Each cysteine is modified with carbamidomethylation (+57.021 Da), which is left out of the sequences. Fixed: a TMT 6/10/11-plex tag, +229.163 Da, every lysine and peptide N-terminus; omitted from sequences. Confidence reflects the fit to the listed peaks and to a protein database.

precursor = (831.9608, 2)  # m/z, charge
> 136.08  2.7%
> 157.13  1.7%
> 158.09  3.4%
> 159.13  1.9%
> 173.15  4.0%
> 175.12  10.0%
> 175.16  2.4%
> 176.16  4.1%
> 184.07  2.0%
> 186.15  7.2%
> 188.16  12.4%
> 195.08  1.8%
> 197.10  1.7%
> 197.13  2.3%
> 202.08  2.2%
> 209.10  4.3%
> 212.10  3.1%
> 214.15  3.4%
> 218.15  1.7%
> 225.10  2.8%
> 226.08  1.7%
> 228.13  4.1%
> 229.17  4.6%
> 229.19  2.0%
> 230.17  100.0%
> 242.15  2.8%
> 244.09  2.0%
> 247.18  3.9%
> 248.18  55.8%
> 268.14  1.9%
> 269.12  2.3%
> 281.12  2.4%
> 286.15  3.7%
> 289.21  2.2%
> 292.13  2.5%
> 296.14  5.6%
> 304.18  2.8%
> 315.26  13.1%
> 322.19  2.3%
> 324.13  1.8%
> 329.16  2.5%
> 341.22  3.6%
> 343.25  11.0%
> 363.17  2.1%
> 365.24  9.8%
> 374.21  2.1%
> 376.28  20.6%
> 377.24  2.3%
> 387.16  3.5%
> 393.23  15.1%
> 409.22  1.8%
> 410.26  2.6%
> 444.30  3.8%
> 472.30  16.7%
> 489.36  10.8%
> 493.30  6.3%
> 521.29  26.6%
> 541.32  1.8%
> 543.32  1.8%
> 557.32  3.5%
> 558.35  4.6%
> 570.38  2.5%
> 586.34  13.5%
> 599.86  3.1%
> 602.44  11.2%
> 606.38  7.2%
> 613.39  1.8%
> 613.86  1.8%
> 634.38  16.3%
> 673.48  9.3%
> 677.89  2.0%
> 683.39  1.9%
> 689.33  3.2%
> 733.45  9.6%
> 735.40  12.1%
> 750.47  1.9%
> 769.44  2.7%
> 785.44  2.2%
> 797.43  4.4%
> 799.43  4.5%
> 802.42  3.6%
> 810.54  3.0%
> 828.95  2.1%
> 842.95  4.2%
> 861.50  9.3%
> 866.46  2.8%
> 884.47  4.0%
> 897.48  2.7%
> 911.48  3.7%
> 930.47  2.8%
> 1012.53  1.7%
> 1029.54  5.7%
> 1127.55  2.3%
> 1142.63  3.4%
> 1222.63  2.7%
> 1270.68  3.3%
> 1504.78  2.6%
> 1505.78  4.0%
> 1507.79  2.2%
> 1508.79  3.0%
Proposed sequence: YQIVQIGGSNAQR
Assignment confidence: confident
Next best: n/a
Mods: only the fixed ones; Calculated monoisotopic mass: 1661.9052 Da; Order not shown by the fragments: G7-N10, A11-Q12
Interpreted peaks:
230.17 cleaved tag
521.29 b2
634.38 b3
393.23 b1
175.12 y1
365.24 a1
733.45 b4
861.50 b5
606.38 a3
493.30 a2
1029.54 y10
228.13 internal IGG
286.15 y2-NH3
802.42 y8
341.22 internal QIV
158.09 y1-NH3
1142.63 y11
1270.68 y12
689.33 y7
930.47 y9
136.08 immonium Y
202.08 internal GGS
374.21 y3
184.07 internal GGS-H2O
1012.53 y10-NH3

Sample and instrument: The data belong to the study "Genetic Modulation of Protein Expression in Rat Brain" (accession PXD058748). The sample was obtained from Rattus norvegicus. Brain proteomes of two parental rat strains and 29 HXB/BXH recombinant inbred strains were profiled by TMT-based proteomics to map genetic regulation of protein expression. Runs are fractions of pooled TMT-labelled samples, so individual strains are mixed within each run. Conditions of this sample: material: whole brain. Enzyme used for proteolysis: trypsin. Note that the data were acquired on Orbitrap Fusion with HCD fragmentation.